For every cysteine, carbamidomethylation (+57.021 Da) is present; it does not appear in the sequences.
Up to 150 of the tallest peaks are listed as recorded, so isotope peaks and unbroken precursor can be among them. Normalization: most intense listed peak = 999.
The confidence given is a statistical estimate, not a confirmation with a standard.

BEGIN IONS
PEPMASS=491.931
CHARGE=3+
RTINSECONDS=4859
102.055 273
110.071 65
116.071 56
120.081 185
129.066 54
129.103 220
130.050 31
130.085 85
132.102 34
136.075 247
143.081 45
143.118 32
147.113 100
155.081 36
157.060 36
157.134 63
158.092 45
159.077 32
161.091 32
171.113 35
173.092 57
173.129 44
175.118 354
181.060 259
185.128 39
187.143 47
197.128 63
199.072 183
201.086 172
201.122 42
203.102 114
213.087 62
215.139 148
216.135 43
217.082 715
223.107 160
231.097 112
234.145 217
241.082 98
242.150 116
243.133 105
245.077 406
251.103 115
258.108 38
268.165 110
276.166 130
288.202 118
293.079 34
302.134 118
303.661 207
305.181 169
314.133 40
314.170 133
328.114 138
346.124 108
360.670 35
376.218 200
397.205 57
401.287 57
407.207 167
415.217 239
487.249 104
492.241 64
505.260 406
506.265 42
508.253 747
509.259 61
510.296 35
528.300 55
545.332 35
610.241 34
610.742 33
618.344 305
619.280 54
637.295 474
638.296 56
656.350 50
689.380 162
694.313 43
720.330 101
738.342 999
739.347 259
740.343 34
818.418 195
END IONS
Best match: LTAELQEAIEAASK (prob. 99%)
Mods: none; Elemental formula: C63H108N16O24; Monoisotopic mass: 1472.7722 Da; Backbone bonds with an ion: 11 of 13; From protein: RNA-binding transcriptional accessory protein (IGS65_004305, A0AAX1K4J3); Protein positions: 80-93; Protein's organism: Streptococcus mutans; Neutral mass: 1472.771 Da; Order taken from the database: L1-T2, A3-E4
Peaks accounted for: 147.113 (y1 +K); 234.145 (y2 +S); 305.181 (y3 +A); 376.218 (y4 +A); 505.260 (y5 +E); 618.344 (y6 +I); 689.380 (y7 +A); 818.418 (y8 +E); 215.139 (b2 +LT); 415.217 (b4 +AE); 528.300 (b5 +L); 129.103 (y1-H2O); 130.085 (y1-NH3); 216.135 (y2-H2O); 487.249 (y5-H2O); 197.128 (b2-H2O); 268.165 (b3-H2O); 397.205 (b4-H2O); 510.296 (b5-H2O); 187.143 (a2); 302.134 (int(TAE)); 314.170 (int(AEL)); 102.055 (imm. E); 506.265 (y5 isotope)

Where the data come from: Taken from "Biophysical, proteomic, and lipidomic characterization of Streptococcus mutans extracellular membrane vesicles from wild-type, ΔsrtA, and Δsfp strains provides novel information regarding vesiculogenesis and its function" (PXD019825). This one is from Streptococcus mutans serotype C. Streptococcus mutans wild type and deletion mutants of sortase A and the 4'-phosphopantetheinyl transferase Sfp were compared. These runs are the proteomes of cytoplasmic membrane preparations from each strain. The design tests how the gene deletions change the membrane proteome. The sample: material: cytoplasmic membrane; medium: Terleckyj defined medium; genotype: wild type. The proteins had been digested by trypsin. Data were collected on Q Exactive HF.